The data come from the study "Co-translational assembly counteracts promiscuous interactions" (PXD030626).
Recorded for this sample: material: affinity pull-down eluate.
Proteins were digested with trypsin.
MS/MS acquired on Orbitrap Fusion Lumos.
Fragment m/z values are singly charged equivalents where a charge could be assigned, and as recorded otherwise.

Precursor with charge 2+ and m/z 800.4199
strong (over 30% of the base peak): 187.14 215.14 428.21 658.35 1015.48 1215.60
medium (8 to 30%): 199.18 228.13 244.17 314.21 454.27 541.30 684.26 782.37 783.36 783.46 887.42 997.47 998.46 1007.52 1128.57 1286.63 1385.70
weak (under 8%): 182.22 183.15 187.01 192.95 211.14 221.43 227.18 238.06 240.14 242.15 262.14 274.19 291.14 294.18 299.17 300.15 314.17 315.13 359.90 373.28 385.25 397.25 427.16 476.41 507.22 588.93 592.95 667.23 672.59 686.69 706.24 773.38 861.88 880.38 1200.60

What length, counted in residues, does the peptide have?
It contains 15 residues.

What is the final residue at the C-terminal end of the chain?
Residue: arginine (R).

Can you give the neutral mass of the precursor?
Subtract 1.00728 from the m/z and multiply the result by 2: 1598.825 Da.

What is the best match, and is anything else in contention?
TLVASIQNDPSAEVR
Certainty: 99%
Next best: none

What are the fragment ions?
| m/z | ion |
|---|---|
| 274.19 | y2 |
| 658.35 | y6 |
| 773.38 | y7 |
| 887.42 | y8 |
| 1015.48 | y9 |
| 1128.57 | y10 |
| 1215.60 | y11 |
| 1286.63 | y12 |
| 1385.70 | y13 |
| 215.14 | b2 |
| 314.21 | b3 |
| 385.25 | b4 |
| 997.47 | y9-H2O |
| 998.46 | y9-NH3 |
| 454.27 | b5-H2O |
| 187.14 | a2 |
| 242.15 | IQ internal |
| 300.15 | AEV internal |

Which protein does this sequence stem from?
Condensin complex subunit 3 (YCG1, Q06680), residues 209 to 223.